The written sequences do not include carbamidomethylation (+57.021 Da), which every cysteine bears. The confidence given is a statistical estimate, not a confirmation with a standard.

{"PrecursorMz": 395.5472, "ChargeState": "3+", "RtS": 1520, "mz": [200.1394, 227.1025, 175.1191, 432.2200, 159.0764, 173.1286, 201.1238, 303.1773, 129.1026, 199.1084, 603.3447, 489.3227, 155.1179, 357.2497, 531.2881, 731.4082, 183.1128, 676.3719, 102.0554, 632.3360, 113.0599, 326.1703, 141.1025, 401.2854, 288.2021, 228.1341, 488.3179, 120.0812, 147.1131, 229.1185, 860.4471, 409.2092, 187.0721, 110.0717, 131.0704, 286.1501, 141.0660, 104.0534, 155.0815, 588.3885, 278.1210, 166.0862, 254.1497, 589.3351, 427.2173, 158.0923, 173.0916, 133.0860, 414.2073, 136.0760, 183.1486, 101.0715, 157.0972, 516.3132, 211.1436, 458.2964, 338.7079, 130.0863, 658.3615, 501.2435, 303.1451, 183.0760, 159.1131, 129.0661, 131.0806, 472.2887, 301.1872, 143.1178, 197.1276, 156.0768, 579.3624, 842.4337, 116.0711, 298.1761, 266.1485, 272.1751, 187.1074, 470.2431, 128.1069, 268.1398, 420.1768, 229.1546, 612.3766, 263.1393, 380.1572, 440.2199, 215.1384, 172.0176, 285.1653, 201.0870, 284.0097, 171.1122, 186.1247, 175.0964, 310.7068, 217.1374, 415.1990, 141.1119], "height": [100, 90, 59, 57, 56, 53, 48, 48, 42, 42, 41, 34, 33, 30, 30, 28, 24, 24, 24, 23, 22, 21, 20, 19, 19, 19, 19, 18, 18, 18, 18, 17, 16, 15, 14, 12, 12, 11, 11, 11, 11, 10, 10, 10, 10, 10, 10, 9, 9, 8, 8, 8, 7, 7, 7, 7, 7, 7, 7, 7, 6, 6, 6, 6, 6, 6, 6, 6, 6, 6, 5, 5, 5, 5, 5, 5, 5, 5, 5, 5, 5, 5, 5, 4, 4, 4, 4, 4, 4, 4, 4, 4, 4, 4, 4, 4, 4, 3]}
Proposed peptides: {"NIPEVTVEQR": "99%"}
Elemental formula: C50H85N15O18; Calculated monoisotopic mass: 1183.6197 Da; Error: +0.1 ppm; Cleavages seen: 8 of 9; Observed mass: 1183.620 Da
Fragment ions: y1 = 175.12, y2 = 303.18, y3 = 432.22, y4 = 531.29, y4++ = 266.15, y5 = 632.34, y6 = 731.41, y7 = 860.45, b2 = 228.13, y1-NH3 = 158.09, y2-H2O = 285.17, y2-NH3 = 286.15, y3-H2O = 414.21, y7-H2O = 842.43, y8-H2O++ = 470.24, a2 = 200.14, internal PEV = 326.17, internal PEVT = 427.22, Imm-Q = 101.07, Imm-E = 102.06

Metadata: Protein cleavage by trypsin. Measured on Q Exactive HF (HCD).